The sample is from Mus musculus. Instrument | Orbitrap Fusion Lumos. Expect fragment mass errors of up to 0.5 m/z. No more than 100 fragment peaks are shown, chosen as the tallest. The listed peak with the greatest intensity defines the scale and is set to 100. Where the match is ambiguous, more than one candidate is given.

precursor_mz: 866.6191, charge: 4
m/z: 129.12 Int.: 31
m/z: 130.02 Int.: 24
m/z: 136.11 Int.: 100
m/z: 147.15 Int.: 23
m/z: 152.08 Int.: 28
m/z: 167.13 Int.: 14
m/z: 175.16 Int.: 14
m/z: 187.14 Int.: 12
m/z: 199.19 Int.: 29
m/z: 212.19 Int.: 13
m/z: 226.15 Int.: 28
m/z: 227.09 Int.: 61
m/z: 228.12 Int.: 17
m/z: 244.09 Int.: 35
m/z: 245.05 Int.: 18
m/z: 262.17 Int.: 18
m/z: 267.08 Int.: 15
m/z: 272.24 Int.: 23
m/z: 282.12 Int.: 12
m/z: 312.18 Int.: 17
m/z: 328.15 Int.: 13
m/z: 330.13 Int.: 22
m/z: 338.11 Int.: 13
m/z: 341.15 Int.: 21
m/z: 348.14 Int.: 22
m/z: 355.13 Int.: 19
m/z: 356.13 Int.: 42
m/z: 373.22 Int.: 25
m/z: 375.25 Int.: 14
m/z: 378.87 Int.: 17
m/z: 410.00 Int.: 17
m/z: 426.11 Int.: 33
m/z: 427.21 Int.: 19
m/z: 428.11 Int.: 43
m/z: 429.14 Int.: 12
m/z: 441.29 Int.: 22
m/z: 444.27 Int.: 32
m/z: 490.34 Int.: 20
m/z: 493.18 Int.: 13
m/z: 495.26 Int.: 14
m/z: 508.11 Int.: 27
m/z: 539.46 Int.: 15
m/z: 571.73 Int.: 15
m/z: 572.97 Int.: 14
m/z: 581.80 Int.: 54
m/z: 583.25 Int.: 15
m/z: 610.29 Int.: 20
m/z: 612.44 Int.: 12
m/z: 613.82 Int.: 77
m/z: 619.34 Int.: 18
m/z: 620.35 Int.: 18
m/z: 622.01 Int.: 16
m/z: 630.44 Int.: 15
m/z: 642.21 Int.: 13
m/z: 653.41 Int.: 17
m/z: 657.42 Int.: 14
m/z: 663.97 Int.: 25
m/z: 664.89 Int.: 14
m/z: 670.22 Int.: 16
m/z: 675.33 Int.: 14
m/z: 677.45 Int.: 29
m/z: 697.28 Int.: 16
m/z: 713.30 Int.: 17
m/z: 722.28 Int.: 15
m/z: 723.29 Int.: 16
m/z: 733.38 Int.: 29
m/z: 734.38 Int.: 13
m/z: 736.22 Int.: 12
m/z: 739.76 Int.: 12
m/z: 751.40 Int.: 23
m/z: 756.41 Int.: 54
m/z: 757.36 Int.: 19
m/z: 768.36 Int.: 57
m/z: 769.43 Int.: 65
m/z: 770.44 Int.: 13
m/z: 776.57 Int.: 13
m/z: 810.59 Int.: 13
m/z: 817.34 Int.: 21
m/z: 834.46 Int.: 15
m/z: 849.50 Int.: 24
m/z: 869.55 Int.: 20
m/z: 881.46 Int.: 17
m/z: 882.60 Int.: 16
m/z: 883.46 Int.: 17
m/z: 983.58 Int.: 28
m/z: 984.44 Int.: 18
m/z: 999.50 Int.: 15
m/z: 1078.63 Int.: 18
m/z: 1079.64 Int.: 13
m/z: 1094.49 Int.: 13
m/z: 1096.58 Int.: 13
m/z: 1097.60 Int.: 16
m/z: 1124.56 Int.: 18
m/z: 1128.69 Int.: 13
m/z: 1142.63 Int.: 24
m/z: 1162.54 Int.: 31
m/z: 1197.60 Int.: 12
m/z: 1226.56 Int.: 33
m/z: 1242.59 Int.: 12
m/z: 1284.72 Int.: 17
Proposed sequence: QDEAPEVDKHS[Phospho]GS[Phospho]PENLGESTLNIHEDLDK
How sure: probable, 95%
Modified residues: phosphorylation on S11 and phosphorylation on S13
Calculated monoisotopic mass: 3462.4501 Da
Error: -0.8 ppm
Share of listed intensity explained: 27%
Bonds covered: 17 of 29
From protein: Nuclear receptor coactivator 7 (Ncoa7, Q6DFV7)
Measured neutral mass: 3462.447 Da
Order taken from the database: Q1-D2, P5-V7, D8-K9, H10-E15, N16-E19
Assignments: 129.12: y1-18, 147.15: y1, 226.15: b2-18, 244.09: b2, 262.17: y2, 373.22: b3, 375.25: y3, 378.87: y6^2, 444.27: b4, 490.34: y4, 619.34: y5, 751.40: b7-18, 756.41: y6, 757.36: y6 isotope, 769.43: b7, 849.50: y15^2, 869.55: y7, 983.58: y8, 984.44: y8 isotope, 1078.63: y9-18, 1096.58: y9, 1197.60: y10, 1226.56: y21^2, 1284.72: y11